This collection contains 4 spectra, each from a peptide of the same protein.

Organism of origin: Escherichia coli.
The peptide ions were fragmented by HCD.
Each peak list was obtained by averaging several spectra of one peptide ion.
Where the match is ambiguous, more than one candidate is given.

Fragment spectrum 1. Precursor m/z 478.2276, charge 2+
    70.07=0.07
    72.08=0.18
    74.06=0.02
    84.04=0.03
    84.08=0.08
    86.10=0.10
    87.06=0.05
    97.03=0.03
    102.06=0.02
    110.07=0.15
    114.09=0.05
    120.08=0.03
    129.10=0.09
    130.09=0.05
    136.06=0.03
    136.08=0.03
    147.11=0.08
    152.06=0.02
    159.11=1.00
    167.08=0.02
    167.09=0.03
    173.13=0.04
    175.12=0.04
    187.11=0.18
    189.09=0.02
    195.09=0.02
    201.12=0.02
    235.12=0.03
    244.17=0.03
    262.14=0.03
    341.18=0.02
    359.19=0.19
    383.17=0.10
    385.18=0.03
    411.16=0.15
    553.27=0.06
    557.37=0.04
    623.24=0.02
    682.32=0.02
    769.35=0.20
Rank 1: SVSEGHPDK
Posterior probability: 99%
Not ruled out: -
Labelled peaks:
70.07 imm P
72.08 imm V
84.04 imm E-H2O
84.08 imm K-NH3
102.06 imm E
110.07 imm H
129.10 y1-H2O
130.09 y1-NH3
147.11 y1
159.11 a2
167.09 int(GH-CO)
187.11 b2
195.09 int(GH)
235.12 int(HP)
262.14 y2
341.18 y3-H2O
359.19 y3
385.18 y7(2+)
411.16 int(SEGH)
553.27 y5
682.32 y6
769.35 y7

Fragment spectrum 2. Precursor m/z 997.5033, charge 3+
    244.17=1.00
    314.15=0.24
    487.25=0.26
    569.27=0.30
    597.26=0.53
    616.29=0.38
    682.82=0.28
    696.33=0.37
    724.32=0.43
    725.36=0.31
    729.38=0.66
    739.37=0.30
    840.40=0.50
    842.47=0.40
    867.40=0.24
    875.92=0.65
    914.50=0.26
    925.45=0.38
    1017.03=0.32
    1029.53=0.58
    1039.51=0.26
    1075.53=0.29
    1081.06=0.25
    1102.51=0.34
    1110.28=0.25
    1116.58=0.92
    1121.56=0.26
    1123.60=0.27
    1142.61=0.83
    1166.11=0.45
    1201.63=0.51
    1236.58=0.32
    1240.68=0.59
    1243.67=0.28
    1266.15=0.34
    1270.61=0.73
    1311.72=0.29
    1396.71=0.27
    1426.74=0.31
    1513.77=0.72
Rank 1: SVSEGHPDKIADQISDAVLDAILEQDPK
Posterior probability: 99%
Not ruled out: -
Labelled peaks:
244.17 y2
487.25 y4
569.27 a6
597.26 b6
616.29 y5
682.82 b13(2+)
729.38 y6
739.37 b14(2+)
840.40 b16(2+)
842.47 y7
867.40 b17-NH3(2+)
875.92 b17(2+)
925.45 b18(2+)
1039.51 b20(2+)
1121.56 b11
1123.60 y10-H2O
1236.58 b12
1240.68 y11
1266.15 y23(2+)
1311.72 y12
1426.74 y13
1513.77 y14

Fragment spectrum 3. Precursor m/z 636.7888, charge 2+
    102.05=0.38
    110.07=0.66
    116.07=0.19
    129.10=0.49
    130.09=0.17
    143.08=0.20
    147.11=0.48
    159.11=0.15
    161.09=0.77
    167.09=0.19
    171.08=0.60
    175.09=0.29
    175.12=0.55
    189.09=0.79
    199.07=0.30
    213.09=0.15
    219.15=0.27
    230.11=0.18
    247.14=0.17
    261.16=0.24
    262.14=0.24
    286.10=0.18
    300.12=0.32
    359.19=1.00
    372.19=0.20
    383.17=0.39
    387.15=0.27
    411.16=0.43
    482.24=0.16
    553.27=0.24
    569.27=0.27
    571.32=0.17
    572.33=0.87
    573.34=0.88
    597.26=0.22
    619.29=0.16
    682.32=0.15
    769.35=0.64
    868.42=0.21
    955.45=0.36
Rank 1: TSESVSEGHPDK
Posterior probability: 99%
Not ruled out: -
Labelled peaks:
102.05 imm E
110.07 imm H
129.10 y1-H2O
130.09 y1-NH3
147.11 y1
161.09 a2
171.08 b2-H2O
189.09 b2
213.09 int(PD)
262.14 y2
300.12 b3-H2O
359.19 y3
387.15 b4-H2O
411.16 int(SEGH)
553.27 y5
682.32 y6
769.35 y7
868.42 y8
955.45 y9

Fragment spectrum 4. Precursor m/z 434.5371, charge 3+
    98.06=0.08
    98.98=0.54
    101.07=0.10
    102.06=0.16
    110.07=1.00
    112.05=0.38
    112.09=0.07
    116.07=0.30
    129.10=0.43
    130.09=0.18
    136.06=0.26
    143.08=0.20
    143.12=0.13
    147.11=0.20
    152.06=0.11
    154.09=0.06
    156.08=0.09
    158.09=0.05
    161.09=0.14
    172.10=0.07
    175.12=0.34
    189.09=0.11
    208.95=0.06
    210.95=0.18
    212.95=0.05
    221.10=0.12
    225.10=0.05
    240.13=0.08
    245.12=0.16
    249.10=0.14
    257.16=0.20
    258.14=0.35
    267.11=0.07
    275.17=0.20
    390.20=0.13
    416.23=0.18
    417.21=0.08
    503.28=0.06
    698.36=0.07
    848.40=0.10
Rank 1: STQHSEEIDQK
Posterior probability: 99%
Not ruled out: -
Labelled peaks:
101.07 imm Q
102.06 imm E
110.07 imm H
129.10 y1-H2O
130.09 y1-NH3
147.11 y1
161.09 a2
189.09 b2
257.16 y2-H2O
258.14 y2-NH3
275.17 y2
390.20 y3
503.28 y4
848.40 y7

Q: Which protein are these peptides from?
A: S-adenosylmethionine synthase (metK, P0A817).

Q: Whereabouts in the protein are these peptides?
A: TSESVSEGHPDK (7-18), SVSEGHPDK (10-18), SVSEGHPDKIADQISDAVLDAILEQDPK (10-37), STQHSEEIDQK (187-197).

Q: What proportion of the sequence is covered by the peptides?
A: 42 of its 384 residues (11%).